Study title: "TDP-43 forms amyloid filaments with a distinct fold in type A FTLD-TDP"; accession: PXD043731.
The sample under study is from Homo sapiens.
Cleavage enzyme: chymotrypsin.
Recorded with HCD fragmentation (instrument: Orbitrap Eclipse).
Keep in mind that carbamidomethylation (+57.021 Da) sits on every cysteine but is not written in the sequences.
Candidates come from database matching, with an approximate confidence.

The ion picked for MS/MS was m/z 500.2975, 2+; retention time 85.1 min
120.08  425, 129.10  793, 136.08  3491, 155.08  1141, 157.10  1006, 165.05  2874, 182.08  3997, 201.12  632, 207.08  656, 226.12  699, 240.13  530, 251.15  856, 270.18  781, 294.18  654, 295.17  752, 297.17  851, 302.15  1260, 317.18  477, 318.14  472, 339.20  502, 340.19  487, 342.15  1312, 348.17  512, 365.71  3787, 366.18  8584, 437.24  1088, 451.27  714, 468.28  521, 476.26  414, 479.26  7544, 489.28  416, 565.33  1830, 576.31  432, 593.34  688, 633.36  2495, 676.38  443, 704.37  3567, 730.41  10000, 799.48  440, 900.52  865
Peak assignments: 120.08 [immonium F] | 129.10 [a2] | 157.10 [b2] | 270.18 [b3] | 294.18 [y2] | 317.18 [y5++] | 340.19 [int. PLE] | 365.71 [y6++] | 437.24 [int. PPLE] | 468.28 [int. PLEK] | 565.33 [int. PPLEK] | 633.36 [y5] | 730.41 [y6] | 900.52 [y8]
Peptide call: VGLPPLEKF (99%)
Modified residues: none; Calculated monoisotopic mass: 998.5801 Da; Error: +0.4 ppm; Matched intensity: 37%; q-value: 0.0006; Protein match: Trifunctional enzyme subunit beta, mitochondrial (HADHB, P55084); Protein positions: 409-417; Organism: Homo sapiens; Specificity: one end was not made by the enzyme; Residues whose order the peaks leave open: P5-E7, K8-F9